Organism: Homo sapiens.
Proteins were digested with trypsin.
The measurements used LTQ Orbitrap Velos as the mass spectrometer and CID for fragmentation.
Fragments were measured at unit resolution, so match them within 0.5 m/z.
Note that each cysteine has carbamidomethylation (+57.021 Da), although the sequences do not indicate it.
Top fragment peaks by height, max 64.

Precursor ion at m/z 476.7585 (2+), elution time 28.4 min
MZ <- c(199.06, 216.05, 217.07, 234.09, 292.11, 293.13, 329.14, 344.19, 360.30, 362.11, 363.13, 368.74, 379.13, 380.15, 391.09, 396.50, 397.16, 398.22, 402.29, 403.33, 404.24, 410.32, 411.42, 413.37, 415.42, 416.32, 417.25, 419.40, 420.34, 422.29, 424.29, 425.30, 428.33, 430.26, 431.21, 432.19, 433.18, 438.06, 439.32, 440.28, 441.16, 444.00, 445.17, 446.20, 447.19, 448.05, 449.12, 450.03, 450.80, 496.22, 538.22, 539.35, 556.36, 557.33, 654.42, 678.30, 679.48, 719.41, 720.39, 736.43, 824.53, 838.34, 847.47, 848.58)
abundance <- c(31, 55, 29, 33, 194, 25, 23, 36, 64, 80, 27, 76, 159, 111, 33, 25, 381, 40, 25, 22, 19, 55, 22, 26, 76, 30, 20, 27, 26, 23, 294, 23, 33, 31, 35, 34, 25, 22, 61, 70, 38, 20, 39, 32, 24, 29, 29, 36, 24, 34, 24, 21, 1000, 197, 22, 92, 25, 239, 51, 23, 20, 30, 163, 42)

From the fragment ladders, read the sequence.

A precursor at m/z 476.7585 with charge 2+ means a neutral mass of 951.502 Da.

Start at 19.018 (water plus a proton) and follow the y series from the C-terminus:
y2 234.09: +215.07 = maybe K/Q + S, or N + T; order not shown
y3 397.16: +163.07 = Y
y4 496.22: +99.06 = V
From the last y ion to the intact peptide (MH+): 456.29 = a gap (residues unknown)

The b series is read from the N-terminus and starts from a proton (1.007):
b 344.19: +343.18 = a gap (residues unknown)
b 556.36: +212.17 = maybe D + P, or L/I + V; order not shown
b 719.41: +163.05 = Y
b 847.47: +128.06 = K/Q
Remainder from the last b ion to MH+ minus water: 87.03 = S

Given the precursor mass, the b ion at 344.19 and the y ion at 496.22 break bonds that are 113.11 apart: L/I

The steps fix [343.18 Da]LVY(K/Q)S, where a mass stands for residues that they leave open. Read L as L or I.

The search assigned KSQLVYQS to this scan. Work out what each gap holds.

Gap 343.18 -> KSQ (343.186)
The whole peptide comes to 951.503 Da, against 951.502 measured.

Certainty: 99%
Labelled peaks:
- 556.36: b5
- 397.16: y3
- 424.29: b7^2
- 719.41: b6
- 557.33: b5 M+1
- 847.47: b7
- 379.13: y3-18
- 440.28: b4-17
- 439.32: b4-18
- 848.58: b7 M+1
- 398.22: y3 M+1
- 344.19: b3
- 496.22: y4
- 234.09: y2
- 199.06: b2-17